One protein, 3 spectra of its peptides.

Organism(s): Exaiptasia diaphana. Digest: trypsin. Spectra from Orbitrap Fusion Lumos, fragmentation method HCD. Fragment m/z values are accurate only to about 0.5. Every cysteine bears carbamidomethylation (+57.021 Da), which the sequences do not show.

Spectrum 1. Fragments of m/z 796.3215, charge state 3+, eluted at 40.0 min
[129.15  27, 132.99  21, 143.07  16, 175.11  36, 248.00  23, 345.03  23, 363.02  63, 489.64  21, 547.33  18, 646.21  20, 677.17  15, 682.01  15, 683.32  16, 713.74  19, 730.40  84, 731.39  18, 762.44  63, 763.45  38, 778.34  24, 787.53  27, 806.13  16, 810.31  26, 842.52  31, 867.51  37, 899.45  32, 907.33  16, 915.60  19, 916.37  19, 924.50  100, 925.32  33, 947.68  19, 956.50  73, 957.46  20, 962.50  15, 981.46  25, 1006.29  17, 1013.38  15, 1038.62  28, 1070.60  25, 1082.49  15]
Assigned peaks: 175.11 (y_1 +R); 489.64 (y_8(2+)); 547.33 (y_9(2+) +D); 713.74 (y_12(2+) +AM(+15.99)D); 762.44 (y_13(2+) +P); 842.52 (y_14(2+) +C); 899.45 (y_15(2+) +N); 956.50 (y_16(2+) +N); 1013.38 (y_17(2+) +I); 1070.60 (y_18(2+) +D); 248.00 (b_2 +CS); 363.02 (b_3 +D); 345.03 (b_3-18); 132.99 (a_1); 947.68 (b_16(2+) or y_16-18(2+))
Proposed sequence: CSDINNCPAM(+15.99)DDDRNVGFDR, probability 0.99

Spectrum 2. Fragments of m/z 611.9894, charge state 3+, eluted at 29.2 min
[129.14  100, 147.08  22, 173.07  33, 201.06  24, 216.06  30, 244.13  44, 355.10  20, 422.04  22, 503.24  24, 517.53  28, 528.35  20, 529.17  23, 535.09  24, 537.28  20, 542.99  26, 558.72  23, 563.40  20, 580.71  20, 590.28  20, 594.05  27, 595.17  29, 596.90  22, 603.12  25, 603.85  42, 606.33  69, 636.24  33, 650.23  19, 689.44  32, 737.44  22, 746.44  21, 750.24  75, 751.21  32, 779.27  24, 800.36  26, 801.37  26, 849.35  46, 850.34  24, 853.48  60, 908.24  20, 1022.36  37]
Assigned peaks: 422.04 (y_3 +CSR); 535.09 (y_4 +I); 636.24 (y_5 +T); 750.24 (y_6 +N); 849.35 (y_7 +V); 517.53 (y_9(2+) +GK); 689.44 (y_12(2+) +VED); 853.48 (y_15(2+) +SQL); 216.06 (b_2 +KS); 173.07 (b_3(2+) +Q); 800.36 (b_7); 542.99 (b_10(2+) +GKV); 650.23 (b_12(2+) +NT); 751.21 (y_6 13C); 850.34 (y_7 13C)
Proposed sequence: KSQLVEDGKVNTICSR, probability 0.99

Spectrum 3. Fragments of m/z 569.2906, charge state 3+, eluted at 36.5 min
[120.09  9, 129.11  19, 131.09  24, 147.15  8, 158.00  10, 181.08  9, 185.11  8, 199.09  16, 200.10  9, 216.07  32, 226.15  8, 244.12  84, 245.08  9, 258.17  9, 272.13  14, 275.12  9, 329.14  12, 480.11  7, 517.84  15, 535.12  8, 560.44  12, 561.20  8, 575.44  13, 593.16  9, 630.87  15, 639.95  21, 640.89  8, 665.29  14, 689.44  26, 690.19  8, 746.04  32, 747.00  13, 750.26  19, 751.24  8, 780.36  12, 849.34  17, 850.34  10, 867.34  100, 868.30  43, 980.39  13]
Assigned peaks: 535.12 (y_4); 750.26 (y_6 +NT); 849.34 (y_7 +V); 517.84 (y_9(2+) +GK); 575.44 (y_10(2+) +D); 639.95 (y_11(2+) +E); 689.44 (y_12(2+) +V); 746.04 (y_13(2+) +L); 216.07 (b_2 +SQ); 329.14 (b_3 +L); 158.00 (y_1-17); 480.11 (y_8-18(2+)); 630.87 (y_11-18(2+)); 199.09 (b_2-17); 751.24 (y_6 13C); 850.34 (y_7 13C)
Proposed sequence: SQLVEDGKVNTICSR, probability 0.99

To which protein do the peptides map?
CUB and zona pellucida-like domain-containing protein 1 (A0A913YRR3).

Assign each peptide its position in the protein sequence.
KSQLVEDGKVNTICSR (143-158), SQLVEDGKVNTICSR (144-158), CSDINNCPAMDDDRNVGFDR (273-292).

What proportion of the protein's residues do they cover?
The sequence coverage is 36 of 627 residues, equal to 6%.